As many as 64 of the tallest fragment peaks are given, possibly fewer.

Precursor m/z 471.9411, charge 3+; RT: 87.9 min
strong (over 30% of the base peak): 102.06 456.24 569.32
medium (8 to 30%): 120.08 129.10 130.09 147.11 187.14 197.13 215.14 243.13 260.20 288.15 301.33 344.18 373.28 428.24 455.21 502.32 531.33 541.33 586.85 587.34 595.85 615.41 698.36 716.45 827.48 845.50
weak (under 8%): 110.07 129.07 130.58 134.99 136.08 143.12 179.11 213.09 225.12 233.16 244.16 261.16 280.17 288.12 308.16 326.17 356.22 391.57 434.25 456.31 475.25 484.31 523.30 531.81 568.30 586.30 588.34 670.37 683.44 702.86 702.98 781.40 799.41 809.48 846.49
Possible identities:
  RMPALETLEILK, probability 0.99
Molecular formula: C63H112N16O18S; Calculated monoisotopic mass: 1412.8061 Da; Explained intensity: 72%; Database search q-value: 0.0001; Source protein: Pyruvate dehydrogenase phosphatase regulatory subunit, mitochondrial (Pdpr, Q7TSQ8); Protein's organism: Mus musculus; Order not fixed by the main ion series: R1-M2, P3-A4
Identified fragments: imm(E) = 102.06 | y1-H2O = 129.10 | y1-NH3 = 130.09 | y1 = 147.11 | y3^2 = 187.14 | TL-H2O internal = 197.13 | TL internal = 215.14 | LE-H2O internal = 225.12 | LE internal = 243.13 | y2 = 260.20 | b2 = 288.15 | LET-H2O internal = 326.17 | LET internal = 344.18 | LEI internal = 356.22 | y3 = 373.28 | a4 = 428.24 | b4 = 456.24 | y4-H2O = 484.31 | y4 = 502.32 | a5 = 541.33 | b5 = 569.32 | y5 = 615.41 | a6 = 670.37 | b6 = 698.36 | y6 = 716.45 | b7-H2O = 781.40 | b7 = 799.41 | y7-H2O = 827.48 | y7 = 845.50

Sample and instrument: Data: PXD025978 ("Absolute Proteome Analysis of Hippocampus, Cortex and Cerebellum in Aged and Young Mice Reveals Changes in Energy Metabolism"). Species of origin: Mus musculus. For digestion, trypsin was used. How were the spectra acquired? On Q Exactive HF, using HCD.